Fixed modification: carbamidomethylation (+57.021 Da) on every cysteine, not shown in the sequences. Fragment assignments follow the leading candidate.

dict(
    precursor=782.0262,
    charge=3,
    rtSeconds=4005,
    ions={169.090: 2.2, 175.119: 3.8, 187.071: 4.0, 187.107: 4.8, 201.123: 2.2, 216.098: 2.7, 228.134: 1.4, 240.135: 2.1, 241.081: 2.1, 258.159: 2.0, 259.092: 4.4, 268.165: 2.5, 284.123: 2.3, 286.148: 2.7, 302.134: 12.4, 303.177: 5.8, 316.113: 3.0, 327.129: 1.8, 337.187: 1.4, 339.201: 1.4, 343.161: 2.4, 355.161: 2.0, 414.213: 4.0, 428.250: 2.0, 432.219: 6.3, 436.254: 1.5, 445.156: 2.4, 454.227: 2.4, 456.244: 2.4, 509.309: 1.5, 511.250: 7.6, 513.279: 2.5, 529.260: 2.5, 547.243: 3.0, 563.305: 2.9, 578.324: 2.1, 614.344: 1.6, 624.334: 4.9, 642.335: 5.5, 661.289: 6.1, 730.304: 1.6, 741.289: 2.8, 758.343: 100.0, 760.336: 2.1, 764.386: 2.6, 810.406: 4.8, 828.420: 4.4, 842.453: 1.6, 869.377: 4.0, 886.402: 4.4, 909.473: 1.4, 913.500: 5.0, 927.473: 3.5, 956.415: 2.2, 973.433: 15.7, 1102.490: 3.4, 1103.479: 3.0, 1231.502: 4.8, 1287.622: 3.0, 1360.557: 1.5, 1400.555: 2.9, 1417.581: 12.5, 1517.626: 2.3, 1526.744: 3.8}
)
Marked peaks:
ion	m/z
y6	758.343
y8	973.433
y12	1417.581
b3	302.134
b6-H2O	511.250
y3	432.219
y5	661.289
y2	303.177
b7	642.335
b7-H2O	624.334
y10	1231.502
b8-H2O	810.406
b2	187.107
int(EE)	259.092
b8	828.420
y7	886.402
int(GE)	187.071
y7-NH3	869.377
y3-H2O	414.213
y1	175.119
y4	547.243
int(GEE)	316.113
y12-NH3	1400.555
y2-NH3	286.148
int(SQ)	216.098
b6	529.260
int(GEEE)	445.156
int(DLGG)	343.161
b5-H2O	454.227
b3-H2O	284.123
y8-NH3	956.415
int(EE-H2O)	241.081
int(PND)	327.129
y11	1360.557
b9-H2O	909.473
int(LGG)	228.134
Leading candidate: SVDLGGIWVGEEESQPNDEQR 0.99
Monoisotopic mass: 2343.0615 Da
Mass error: -2.0 ppm
Source protein: Sec39 domain-containing protein (SMACR_04042, A0A8S8ZZ44)
Organism: Sordaria macrospora
Precursor neutral mass: 2343.057 Da
Residues whose order the peaks leave open: S1-V2, L4-G6

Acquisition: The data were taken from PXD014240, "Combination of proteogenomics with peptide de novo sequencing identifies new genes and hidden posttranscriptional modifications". Taxonomy: Sordaria macrospora. Sample details: strain: R19027 (wild type); genotype: wild type; genome: PRJNA391581; material: mycelium; time: 7 days; medium: BMM liquid medium; method: trypsin digestion, pH 8. The proteins had been digested by trypsin.